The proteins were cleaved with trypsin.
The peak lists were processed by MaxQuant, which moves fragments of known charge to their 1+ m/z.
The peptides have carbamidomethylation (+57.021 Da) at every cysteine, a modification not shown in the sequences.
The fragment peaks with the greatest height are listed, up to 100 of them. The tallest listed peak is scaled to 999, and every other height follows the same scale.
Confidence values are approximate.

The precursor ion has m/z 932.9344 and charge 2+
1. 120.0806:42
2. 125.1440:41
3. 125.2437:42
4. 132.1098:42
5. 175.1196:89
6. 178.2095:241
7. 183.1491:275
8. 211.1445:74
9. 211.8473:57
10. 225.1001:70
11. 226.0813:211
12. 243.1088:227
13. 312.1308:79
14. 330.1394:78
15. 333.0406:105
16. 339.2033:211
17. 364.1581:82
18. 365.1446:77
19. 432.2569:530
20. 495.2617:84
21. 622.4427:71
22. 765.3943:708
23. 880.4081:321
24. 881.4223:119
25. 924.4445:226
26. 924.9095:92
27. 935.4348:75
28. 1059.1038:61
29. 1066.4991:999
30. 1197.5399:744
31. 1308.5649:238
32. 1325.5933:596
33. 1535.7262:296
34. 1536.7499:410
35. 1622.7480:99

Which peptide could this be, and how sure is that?
QNSPIQMWDAFDGSLR (0.99)

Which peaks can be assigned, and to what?
immonium F (120.08), y1 (175.12), internal PI-CO (183.15), internal PI (211.14), b2-H2O (225.10), b2-NH3 (226.08), b2 (243.11), b3-H2O (312.13), b3 (330.14), internal PIQ (339.20), y4 (432.26), y7 (765.39), y8 (880.41), y9 (1066.50), y10 (1197.54), y11-NH3 (1308.56), y11 (1325.59), y13 (1535.73), y14 (1622.75)

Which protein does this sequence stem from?
WD repeat-containing protein 79 (LOC113495551, A0A7E5VP87, Trichoplusia ni), residues 151 to 166.

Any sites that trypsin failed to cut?
There are none.